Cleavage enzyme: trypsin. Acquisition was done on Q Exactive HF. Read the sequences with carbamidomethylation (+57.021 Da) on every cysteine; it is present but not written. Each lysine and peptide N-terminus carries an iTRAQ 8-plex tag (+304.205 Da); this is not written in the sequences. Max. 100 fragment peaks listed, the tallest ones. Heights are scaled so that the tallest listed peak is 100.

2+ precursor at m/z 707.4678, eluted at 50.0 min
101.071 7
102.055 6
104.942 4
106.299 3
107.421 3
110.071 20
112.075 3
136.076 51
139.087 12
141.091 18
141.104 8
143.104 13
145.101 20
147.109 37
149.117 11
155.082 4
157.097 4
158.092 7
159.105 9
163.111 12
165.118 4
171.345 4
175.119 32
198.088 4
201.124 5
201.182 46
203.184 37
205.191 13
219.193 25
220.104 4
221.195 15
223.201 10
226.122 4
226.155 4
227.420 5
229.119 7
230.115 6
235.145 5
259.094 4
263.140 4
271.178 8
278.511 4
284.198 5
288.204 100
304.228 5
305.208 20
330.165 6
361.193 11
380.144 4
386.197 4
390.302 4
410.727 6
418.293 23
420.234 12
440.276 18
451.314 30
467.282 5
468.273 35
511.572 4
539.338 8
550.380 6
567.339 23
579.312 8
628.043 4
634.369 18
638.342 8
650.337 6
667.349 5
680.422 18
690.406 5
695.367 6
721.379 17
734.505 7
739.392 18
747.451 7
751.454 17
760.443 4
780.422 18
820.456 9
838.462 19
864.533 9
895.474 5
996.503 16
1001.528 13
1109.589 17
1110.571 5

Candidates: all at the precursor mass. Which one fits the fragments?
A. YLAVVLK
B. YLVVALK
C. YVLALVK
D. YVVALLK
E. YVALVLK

Answer: C
How many b and y ions match? 3 for A, 4 for B, 8 for C, 3 for D and 4 for E.

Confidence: very likely
Fragment assignments: 451.314 = y1; 550.380 = y2; 734.505 = y4; 468.273 = b1; 567.339 = b2; 680.422 = b3; 751.454 = b4; 864.533 = b5; 440.276 = a1; 539.338 = a2; 136.076 = imm. Y; 305.208 = intact tag